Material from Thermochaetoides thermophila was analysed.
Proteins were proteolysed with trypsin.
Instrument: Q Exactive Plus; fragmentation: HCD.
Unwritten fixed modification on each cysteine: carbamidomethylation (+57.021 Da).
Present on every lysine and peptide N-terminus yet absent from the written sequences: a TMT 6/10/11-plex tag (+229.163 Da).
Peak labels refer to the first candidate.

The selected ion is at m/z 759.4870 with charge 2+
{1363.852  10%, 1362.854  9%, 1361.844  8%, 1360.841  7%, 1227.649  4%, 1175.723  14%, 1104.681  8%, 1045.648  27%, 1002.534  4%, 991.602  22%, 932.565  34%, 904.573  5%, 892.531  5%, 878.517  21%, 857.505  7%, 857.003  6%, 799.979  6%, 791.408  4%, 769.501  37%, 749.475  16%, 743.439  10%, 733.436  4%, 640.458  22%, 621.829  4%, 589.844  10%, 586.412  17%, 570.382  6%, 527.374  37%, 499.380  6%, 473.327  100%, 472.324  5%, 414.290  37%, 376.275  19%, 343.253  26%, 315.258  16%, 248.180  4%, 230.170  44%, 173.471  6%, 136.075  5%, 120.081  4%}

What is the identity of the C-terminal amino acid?
Lysine (K).

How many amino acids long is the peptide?
Peptide length = 9 residues.

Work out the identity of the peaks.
{"y1 +K": 376.275, "y2 +P": 473.327, "y3 +L": 586.412, "y4 +Y": 749.475, "y5 +E": 878.517, "y6 +I": 991.602, "y7 +I": 1104.681, "y8 +A": 1175.723, "b1 +I": 343.253, "b2 +A": 414.290, "b3 +I": 527.374, "b4 +I": 640.458, "b5 +E": 769.501, "b6 +Y": 932.565, "b7 +L": 1045.648, "a1": 315.258, "a3": 499.380, "a6": 904.573, "imm(Y)": 136.075, "tag ion": 230.170}

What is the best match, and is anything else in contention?
IAIIEYLPK (99%)

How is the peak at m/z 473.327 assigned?
The signal at m/z 473.327 is annotated y2: the last 2 residues (PK), charge 1+.